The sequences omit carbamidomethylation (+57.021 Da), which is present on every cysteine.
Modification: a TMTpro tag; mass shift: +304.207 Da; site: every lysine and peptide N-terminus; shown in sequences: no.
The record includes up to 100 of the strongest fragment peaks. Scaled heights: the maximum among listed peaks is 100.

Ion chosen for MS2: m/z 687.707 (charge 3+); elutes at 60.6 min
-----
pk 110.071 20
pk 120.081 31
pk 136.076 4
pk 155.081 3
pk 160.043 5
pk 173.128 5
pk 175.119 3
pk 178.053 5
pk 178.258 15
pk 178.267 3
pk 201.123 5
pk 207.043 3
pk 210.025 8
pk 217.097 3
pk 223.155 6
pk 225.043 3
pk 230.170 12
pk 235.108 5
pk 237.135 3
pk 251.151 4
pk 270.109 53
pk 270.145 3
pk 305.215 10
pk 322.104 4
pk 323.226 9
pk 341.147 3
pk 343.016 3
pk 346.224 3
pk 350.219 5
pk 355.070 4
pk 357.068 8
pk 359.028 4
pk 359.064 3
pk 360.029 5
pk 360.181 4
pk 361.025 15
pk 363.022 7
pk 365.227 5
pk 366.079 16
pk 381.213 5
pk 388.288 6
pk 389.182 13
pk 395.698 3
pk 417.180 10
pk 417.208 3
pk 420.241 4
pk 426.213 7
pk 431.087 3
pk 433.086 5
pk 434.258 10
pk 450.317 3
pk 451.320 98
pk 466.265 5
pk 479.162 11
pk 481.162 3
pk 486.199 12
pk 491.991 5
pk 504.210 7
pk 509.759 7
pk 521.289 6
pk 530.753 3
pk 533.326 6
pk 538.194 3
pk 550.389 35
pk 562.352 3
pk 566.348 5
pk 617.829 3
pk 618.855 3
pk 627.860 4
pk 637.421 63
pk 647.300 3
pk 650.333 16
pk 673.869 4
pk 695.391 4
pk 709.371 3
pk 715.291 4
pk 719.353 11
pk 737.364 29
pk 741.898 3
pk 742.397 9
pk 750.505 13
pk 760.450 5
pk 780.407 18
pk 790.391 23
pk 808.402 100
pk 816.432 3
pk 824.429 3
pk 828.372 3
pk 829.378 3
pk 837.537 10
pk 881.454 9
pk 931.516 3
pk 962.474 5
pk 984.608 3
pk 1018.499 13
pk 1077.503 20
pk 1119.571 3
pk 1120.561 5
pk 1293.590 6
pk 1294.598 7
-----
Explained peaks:
451.320 y1
550.389 y2
637.421 y3
750.505 y4
837.537 y5
984.608 y6
434.258 b1
521.289 b2
650.333 b3
737.364 b4
808.402 b5
962.474 b7
1077.503 b8
719.353 b4-H2O
790.391 b5-H2O
1293.590 b10-H2O
709.371 a4
780.407 a5
155.081 internal PG
173.128 internal SL-CO
201.123 internal SL
217.097 internal FS-H2O
235.108 internal FS
270.109 internal PGD
341.147 internal APGD
417.180 internal PGDF
504.210 internal PGDFS
120.081 F immonium
305.215 whole tag
1294.598 b10-H2O M+1
Best hit: ESESAPGDFSLSVK (prob. 99%)
Elemental formula: C78[13C]14H147N17[15N]4O31 | Calculated monoisotopic mass: 2060.0923 Da | Intensity explained: 61% | Backbone bonds with an ion: 12 of 13 | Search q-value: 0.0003 | Order taken from the database: P6-G7

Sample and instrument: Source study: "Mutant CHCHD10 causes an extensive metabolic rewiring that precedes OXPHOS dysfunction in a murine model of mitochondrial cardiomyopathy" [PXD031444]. Derived from Mus musculus. The sample: material: heart. Proteolytic enzyme: trypsin. Spectra were recorded on Orbitrap Fusion Lumos using HCD fragmentation.